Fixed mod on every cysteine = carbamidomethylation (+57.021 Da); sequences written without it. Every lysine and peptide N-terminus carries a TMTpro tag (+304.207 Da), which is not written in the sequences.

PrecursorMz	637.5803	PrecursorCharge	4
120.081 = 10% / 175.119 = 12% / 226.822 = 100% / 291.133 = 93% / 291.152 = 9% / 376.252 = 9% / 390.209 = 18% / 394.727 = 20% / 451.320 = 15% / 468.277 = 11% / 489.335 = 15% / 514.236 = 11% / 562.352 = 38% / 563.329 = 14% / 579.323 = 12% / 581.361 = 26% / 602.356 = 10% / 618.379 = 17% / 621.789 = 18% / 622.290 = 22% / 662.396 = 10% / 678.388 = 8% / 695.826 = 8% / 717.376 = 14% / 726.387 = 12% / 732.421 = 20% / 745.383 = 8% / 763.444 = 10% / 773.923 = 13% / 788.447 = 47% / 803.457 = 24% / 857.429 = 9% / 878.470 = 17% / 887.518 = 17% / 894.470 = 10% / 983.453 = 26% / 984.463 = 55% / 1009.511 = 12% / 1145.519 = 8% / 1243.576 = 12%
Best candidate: ALENALLEFPGCAMVISHDR, 99%
PTMs: only the fixed ones; Theoretical neutral mass: 2546.2946 Da; Precursor error: -1.0 ppm; Explained intensity: 23%; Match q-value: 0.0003; Stretches of unproven order: L6-F9, G11-A13, V15-I16, S17-D19
Identified fragments:
- y1, 175.119
- y4, 514.236
- y6, 726.387
- y7, 857.429
- y10, 1145.519
- y11++, 621.789
- b1, 376.252
- b2, 489.335
- b3, 618.379
- b4, 732.421
- b5, 803.457
- F immonium, 120.081
- y11++ 13C, 622.290

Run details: The sample was digested using trypsin. The data come from Orbitrap Fusion Lumos.